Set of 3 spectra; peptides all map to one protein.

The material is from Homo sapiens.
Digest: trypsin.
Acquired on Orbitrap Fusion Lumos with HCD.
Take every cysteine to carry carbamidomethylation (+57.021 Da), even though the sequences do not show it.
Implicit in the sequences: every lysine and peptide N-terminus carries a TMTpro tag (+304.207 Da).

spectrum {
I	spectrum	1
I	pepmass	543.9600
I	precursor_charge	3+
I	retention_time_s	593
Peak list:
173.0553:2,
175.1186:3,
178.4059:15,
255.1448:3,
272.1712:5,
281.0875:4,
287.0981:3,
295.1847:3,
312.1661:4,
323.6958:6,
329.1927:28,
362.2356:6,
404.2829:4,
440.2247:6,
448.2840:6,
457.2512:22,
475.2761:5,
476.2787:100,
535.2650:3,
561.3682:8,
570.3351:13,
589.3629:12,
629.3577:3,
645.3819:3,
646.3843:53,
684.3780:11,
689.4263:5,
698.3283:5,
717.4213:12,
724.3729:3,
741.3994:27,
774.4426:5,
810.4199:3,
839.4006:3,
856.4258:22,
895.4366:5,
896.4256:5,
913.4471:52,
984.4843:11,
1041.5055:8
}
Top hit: GNLGAGN[Deamidated]GNLQGPR
Conf.: 0.99
Interpreted peaks:
175.1186 y1
272.1712 y2
329.1927 y3
457.2512 y4
570.3351 y5
684.3780 y6
741.3994 y7
856.4258 y8
913.4471 y9
984.4843 y10
1041.5055 y11
362.2356 b1
476.2787 b2
589.3629 b3
646.3843 b4
717.4213 b5
774.4426 b6
255.1448 y2-NH3
312.1661 y3-NH3
440.2247 y4-NH3
724.3729 y7-NH3
839.4006 y8-NH3
896.4256 y9-NH3
629.3577 b4-NH3
448.2840 a2
561.3682 a3
689.4263 a5
173.0553 int. GN[Deamidated]
287.0981 int. N[Deamidated]GN

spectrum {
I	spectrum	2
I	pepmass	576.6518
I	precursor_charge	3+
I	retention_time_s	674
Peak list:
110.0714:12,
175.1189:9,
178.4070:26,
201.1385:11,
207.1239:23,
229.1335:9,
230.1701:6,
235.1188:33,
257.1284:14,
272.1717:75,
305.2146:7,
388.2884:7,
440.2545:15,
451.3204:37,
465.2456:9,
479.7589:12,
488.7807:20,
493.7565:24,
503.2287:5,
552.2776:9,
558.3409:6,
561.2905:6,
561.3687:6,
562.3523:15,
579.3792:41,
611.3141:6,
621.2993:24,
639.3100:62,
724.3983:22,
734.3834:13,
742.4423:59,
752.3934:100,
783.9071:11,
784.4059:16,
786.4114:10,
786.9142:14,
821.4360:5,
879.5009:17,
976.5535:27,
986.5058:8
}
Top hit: CSSLPHYQK
Conf.: 0.99
Interpreted peaks:
451.3204 y1
579.3792 y2
742.4423 y3
879.5009 y4
440.2545 y4++
976.5535 y5
488.7807 y5++
465.2456 b1
552.2776 b2
639.3100 b3
752.3934 b4
986.5058 b6
493.7565 b6++
561.3687 y2-H2O
562.3523 y2-NH3
621.2993 b3-H2O
734.3834 b4-H2O
611.3141 a3
724.3983 a4
207.1239 int. PH-CO
235.1188 int. PH
110.0714 immonium H
305.2146 cleaved tag

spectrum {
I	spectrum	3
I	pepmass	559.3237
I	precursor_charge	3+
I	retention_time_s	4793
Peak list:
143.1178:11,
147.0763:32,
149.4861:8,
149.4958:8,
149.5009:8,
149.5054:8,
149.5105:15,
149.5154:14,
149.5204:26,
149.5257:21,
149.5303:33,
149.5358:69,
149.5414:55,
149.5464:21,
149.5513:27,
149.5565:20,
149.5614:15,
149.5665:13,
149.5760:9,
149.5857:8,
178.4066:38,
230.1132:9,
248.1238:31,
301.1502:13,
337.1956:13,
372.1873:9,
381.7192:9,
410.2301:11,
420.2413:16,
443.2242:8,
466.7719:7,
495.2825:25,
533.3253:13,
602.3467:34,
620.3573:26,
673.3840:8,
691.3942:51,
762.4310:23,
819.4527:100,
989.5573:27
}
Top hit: DLSAAGIGLLAAATQ
Conf.: 0.99
Interpreted peaks:
147.0763 y1
248.1238 y2
420.2413 b1
533.3253 b2
620.3573 b3
691.3942 b4
762.4310 b5
819.4527 b6
989.5573 b8
230.1132 y2-H2O
301.1502 y3-H2O
372.1873 y4-H2O
443.2242 y5-H2O
602.3467 b3-H2O
673.3840 b4-H2O

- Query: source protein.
  Matrin-3 (MATR3, P43243).

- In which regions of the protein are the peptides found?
  DLSAAGIGLLAAATQ (20-34), GNLGAGNGNLQGPR (374-387), CSSLPHYQK (821-829).

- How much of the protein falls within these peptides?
  The protein has 847 residues and they cover 38 of them (4%).